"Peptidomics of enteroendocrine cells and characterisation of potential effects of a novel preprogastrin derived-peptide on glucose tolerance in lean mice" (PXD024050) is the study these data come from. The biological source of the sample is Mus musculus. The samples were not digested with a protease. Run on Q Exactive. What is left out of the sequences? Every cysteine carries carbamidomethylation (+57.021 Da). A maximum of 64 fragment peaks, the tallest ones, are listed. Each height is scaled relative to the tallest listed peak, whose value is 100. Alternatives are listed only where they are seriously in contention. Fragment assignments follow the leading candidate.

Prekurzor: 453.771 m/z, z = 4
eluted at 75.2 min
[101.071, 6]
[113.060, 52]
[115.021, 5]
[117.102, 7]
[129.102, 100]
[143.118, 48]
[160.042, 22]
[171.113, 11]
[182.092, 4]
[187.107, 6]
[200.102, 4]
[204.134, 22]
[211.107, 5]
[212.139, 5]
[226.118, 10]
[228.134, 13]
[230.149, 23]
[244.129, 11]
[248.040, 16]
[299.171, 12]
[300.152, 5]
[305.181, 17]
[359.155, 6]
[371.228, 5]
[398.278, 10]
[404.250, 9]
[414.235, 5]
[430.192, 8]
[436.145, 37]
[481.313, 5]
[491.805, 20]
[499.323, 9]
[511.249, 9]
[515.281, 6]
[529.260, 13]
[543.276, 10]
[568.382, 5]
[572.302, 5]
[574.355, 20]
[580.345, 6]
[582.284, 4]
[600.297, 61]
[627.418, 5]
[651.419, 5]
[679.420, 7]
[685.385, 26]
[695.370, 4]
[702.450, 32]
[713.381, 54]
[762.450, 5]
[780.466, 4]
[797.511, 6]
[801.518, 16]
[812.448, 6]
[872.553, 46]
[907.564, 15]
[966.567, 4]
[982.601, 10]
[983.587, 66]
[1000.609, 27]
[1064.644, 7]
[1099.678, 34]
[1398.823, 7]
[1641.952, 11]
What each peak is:
- y2, 204.134
- y3, 305.181
- y4, 404.250
- y6, 574.355
- y7, 702.450
- y8, 801.518
- y9, 872.553
- y10, 1000.609
- y11, 1099.678
- y14, 1398.823
- y16, 1641.952
- b2, 171.113
- b4, 414.235
- b5, 529.260
- b6, 600.297
- b7, 713.381
- b8, 812.448
- y2-NH3, 187.107
- y5-H2O, 499.323
- y10-H2O, 982.601
- y10-NH3, 983.587
- y10-H2O++, 491.805
- b5-H2O, 511.249
- b6-H2O, 582.284
- b7-H2O, 695.370
- a2, 143.118
- a6, 572.302
- a7, 685.385
- QA internal, 200.102
- TK-H2O internal, 212.139
- VQ internal, 228.134
- TK internal, 230.149
- DK internal, 244.129
- VQA internal, 299.171
- DAI internal, 300.152
- DKD internal, 359.155
- GLVT internal, 371.228
- VKGL internal, 398.278
- DKDA internal, 430.192
- imm Q, 101.071
Rank 1: GIDKDAIVQAVKGLVTKG
Conf.: 99%
Modified residues: none
Molecular formula: C80H142N22O25
Theoretical neutral mass: 1811.0516 Da
Cleavages seen: 13 of 17
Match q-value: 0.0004
Protein match: Transketolase (Tkt, P40142)
Protein's organism: Mus musculus